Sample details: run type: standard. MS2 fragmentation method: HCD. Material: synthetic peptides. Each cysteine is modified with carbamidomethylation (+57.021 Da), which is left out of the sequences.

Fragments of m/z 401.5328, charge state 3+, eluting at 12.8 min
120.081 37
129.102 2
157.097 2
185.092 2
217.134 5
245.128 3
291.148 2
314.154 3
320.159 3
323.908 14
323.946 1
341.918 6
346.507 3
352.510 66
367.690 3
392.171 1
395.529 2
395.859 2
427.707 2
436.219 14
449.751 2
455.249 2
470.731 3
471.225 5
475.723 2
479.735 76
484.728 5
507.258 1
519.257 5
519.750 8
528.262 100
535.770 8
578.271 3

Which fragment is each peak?
y3 +CGR = 392.171; y5 +SV = 578.271; y6++ +R = 367.690; y7++ +H = 436.219; y7+++ = 291.148; y8++ +S = 479.735; y8+++ = 320.159; y9++ +P = 528.262; y9+++ = 352.510; b2 +FP = 245.128; y7-NH3++ = 427.707; y8-H2O++ = 470.731; y8-NH3++ = 471.225; y9-H2O++ = 519.257; y9-NH3++ = 519.750; a2 = 217.134; prec-H2O+++ = 395.529; prec-NH3+++ = 395.859; internal PS-CO = 157.097; internal PS = 185.092; imm F = 120.081

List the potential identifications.
  FPSHRSVCGR [99%]